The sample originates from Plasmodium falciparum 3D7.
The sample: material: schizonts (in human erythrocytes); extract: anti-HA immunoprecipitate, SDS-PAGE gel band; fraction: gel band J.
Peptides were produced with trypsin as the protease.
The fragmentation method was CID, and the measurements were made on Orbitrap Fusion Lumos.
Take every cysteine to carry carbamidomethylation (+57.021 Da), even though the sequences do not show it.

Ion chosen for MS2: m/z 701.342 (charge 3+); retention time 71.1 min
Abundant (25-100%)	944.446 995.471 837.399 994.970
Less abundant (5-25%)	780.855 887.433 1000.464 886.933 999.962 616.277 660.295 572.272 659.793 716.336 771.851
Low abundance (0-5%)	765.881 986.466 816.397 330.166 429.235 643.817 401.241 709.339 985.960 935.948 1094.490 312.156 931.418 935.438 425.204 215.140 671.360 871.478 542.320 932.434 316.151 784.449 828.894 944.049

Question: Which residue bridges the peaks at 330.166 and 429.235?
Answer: The residue matching the gap of 99.069 is valine (V), residue mass 99.068.

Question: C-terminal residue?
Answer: Lysine (K).

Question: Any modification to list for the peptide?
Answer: No, none to report.

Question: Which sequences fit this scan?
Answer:
1. ITDVLELSHYDMIFYDK | 0.99

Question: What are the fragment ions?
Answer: y15++ at 944.446 | y16++ M+1 at 995.471 | y13++ at 837.399 | y16++ at 994.970 | y12++ at 780.855 | y14++ M+1 at 887.433 | y14++ at 886.933 | y9++ at 616.277 | y10++ M+1 at 660.295 | y4 at 572.272 | y10++ at 659.793 | y11++ at 716.336 | y12-H2O++ at 771.851 | b13++ at 765.881 | y16-NH3++ at 986.466 | y6 at 816.397 | b3 at 330.166 | b4 at 429.235 | b11++ at 643.817 | a4 at 401.241 | b12++ at 709.339 | y16-H2O++ at 985.960 | y15-H2O++ M+1 at 935.948 | y8 at 1094.490 | b3-H2O at 312.156 | y7 at 931.418 | y15-H2O++ at 935.438 | y3 at 425.204 | b2 at 215.140 | b6 at 671.360 | b8 at 871.478 | b5 at 542.320 | TDV internal at 316.151 | b7 at 784.449

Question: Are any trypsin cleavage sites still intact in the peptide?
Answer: Zero missed sites.

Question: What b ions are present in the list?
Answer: b2, b3, b4, b5, b6, b7, b8, b11, b12 and b13.